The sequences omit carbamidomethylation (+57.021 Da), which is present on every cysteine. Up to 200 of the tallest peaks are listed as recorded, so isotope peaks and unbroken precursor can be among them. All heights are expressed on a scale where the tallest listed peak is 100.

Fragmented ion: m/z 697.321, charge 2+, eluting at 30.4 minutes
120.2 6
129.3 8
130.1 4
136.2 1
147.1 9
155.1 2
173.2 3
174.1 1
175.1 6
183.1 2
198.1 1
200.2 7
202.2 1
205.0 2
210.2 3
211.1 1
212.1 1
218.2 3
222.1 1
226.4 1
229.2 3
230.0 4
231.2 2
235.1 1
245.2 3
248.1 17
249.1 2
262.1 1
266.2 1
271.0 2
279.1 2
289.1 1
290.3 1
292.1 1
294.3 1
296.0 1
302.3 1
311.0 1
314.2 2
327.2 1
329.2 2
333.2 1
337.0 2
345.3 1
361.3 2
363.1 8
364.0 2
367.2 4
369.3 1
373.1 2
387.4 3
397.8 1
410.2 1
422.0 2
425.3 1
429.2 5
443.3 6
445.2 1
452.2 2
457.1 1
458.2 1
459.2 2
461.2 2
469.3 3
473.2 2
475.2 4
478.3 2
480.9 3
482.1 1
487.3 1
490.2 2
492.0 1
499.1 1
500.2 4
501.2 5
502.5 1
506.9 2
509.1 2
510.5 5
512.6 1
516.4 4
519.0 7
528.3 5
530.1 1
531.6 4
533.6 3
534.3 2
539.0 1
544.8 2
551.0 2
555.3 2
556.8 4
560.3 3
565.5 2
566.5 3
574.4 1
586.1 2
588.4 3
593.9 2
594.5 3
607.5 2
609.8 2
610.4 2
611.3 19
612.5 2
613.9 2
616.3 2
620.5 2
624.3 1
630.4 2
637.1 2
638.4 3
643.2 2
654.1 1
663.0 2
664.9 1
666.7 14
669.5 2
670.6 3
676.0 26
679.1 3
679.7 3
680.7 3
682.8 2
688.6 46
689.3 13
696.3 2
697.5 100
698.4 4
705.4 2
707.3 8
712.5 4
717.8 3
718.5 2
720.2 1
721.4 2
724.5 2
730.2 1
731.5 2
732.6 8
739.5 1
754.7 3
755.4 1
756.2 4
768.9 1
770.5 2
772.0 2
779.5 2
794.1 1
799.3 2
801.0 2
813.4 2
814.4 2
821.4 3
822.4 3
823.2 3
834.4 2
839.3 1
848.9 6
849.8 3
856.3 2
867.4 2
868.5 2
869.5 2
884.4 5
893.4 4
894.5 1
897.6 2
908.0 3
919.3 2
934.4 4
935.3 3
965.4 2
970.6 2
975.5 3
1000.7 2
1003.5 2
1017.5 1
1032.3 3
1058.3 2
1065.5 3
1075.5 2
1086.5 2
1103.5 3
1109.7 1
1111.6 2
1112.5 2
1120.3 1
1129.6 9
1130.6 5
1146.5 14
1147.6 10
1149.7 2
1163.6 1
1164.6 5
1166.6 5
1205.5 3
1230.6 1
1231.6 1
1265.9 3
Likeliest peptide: [Carbamyl]-EGRDPSAQFDTK [80%]
Ions assigned: 147.1: y1; 248.1: y2; 363.1: y3; 638.4: y5; 893.4: y8; 1164.6: y10; 611.3: y11^2+; 230.0: b2; 501.2: b4; 756.2: b7; 884.4: b8; 516.4: b9^2+; 1146.5: b10; 212.1: b2-H2O; 473.2: a4; 688.6: precursor-H2O^2+; 120.2: imm F; 364.0: y3 isotope; 894.5: y8 isotope

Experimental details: Sample source (organism): Methylorubrum extorquens PA1. Experimental condition: strain: PA1; material: bacterial cells; setting: in planta (Arabidopsis thaliana phyllosphere). Cleavage enzyme: trypsin. Setup: Orbitrap Fusion, HCD. MS2 resolution: low (0.5 m/z tolerance).